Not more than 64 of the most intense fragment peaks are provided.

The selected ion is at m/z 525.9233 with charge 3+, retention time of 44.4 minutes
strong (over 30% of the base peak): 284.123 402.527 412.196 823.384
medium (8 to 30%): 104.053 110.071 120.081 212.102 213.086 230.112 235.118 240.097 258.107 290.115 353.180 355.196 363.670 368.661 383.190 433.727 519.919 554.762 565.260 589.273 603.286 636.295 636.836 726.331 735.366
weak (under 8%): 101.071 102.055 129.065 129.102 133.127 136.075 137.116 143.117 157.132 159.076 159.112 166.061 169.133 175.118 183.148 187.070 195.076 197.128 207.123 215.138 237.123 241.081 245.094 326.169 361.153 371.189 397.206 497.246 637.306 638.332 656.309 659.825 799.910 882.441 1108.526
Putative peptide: QELPDAVPHGEMPR
Match confidence: near certain
Modifications: none
Chemical formula: C67H106N20O22S
Monoisotopic mass: 1574.7511 Da
Error: -1.9 ppm
Explained intensity: 73%
Protein: DNA replication licensing factor MCM5 (MCM5, P33992)
Protein positions: 230-243
Taxon: Homo sapiens
Neutral mass: 1574.748 Da
Order not fixed by the main ion series: Q1-E2, A6-V7, G10-P13
Marked peaks: a1+ = 101.07, immonium E = 102.06, immonium M = 104.05, immonium H = 110.07, internal DA-CO = 159.08, internal VP-CO = 169.13, y1+ = 175.12, internal DA = 187.07, internal VP = 197.13, internal PH-CO = 207.12, internal PD = 213.09, a2+ = 230.11, internal PH = 235.12, b2-H2O+ = 240.10, b2-NH3+ = 241.08, b2+ = 258.11, internal PDA = 284.12, internal LPD = 326.17, b3-H2O+ = 353.18, y6++ = 363.67, b3+ = 371.19, internal PDAV = 383.19, internal LPDA = 397.21, y11+++ = 402.53, y7++ = 412.20, y9++ = 497.25, precursor-H2O+++ = 519.92, y10++ = 554.76, b5-H2O+ = 565.26, y5+ = 589.27, y11++ = 603.29, b6-H2O+ = 636.30, y12++ = 659.83, y6+ = 726.33, b7-H2O+ = 735.37, y7+ = 823.38

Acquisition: Origin (species): Homo sapiens. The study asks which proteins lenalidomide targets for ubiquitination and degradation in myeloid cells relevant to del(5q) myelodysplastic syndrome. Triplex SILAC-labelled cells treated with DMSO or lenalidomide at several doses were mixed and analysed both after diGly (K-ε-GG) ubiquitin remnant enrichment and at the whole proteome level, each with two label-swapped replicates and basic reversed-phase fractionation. Recorded for this sample: extract: whole proteome; method: triplex SILAC (light/medium/heavy), basic reversed-phase fractionation, Q Exactive; silac mix: light lenalidomide 1 uM, medium lenalidomide 10 uM, heavy DMSO; fraction: 15. The experiment used HCD for fragmentation.